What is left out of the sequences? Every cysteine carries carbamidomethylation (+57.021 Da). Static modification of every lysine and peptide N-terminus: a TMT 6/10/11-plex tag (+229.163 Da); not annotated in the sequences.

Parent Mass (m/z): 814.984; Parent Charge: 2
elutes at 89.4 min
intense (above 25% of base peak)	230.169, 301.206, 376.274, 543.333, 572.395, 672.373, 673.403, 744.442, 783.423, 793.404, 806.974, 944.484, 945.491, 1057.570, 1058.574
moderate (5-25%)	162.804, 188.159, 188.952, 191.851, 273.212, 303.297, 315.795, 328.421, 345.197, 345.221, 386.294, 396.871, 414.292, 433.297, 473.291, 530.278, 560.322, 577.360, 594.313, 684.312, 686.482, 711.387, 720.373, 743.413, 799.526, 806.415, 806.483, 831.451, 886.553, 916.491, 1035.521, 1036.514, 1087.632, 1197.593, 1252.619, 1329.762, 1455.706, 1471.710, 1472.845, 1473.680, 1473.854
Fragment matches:
y1	376.27
y3	572.40
y5	799.53
y6	886.55
b1	301.21
b2	414.29
b3	543.33
b4	672.37
b5	743.41
b7	944.48
b8	1057.57
a1	273.21
a2	386.29
a7	916.49
intact tag	230.17
b8 isotope	1058.57
Interpretation: ALEEASNLPVK
Chance of being right: 99%
Mods: only the fixed ones; Chemical formula: C67[13C]8H127N15[15N]2O22; Explained intensity: 43%; Species: Felis catus; Measured neutral mass: 1627.953 Da

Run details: Species sampled: Felis catus. Recorded for this sample: material: kidney cortex. Protease for the digest: trypsin. Spectra from Orbitrap Fusion Lumos.